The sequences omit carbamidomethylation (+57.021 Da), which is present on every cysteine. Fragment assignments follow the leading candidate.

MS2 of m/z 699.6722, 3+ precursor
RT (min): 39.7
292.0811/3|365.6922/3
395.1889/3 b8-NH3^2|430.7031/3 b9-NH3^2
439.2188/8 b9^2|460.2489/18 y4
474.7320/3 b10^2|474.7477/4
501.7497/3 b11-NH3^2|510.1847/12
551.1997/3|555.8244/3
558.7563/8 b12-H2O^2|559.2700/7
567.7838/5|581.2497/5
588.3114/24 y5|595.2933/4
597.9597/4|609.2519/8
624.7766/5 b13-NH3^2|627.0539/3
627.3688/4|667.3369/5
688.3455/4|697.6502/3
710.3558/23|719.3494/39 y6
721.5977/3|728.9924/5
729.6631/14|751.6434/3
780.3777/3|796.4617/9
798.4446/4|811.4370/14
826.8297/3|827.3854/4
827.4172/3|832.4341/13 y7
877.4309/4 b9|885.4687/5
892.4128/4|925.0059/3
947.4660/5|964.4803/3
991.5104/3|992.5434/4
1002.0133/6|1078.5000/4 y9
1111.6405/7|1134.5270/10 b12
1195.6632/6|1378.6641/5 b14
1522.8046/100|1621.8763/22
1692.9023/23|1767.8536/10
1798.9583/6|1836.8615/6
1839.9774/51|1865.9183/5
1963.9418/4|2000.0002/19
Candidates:
1. QPIHAMAGAAADMLMQGVER	90%
Chemical formula: C87H145N27O27S3; Intensity explained: 25%; Backbone bonds with an ion: 8 of 19; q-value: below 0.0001; Protein match: LacI-family transcriptional regulator (CCNA_02132, A0A0H3C9V7); Position in protein: 294-313; Neutral mass: 2095.995 Da; Stretches of unproven order: Q1-A9, G17-R20

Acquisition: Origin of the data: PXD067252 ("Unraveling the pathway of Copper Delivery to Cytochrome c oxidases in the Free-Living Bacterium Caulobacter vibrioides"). In terms of species, the sample is from Caulobacter vibrioides NA1000. Recorded for this sample: strain: NA1000; material: whole cells. The sample was digested using trypsin. Instrument: timsTOF Pro.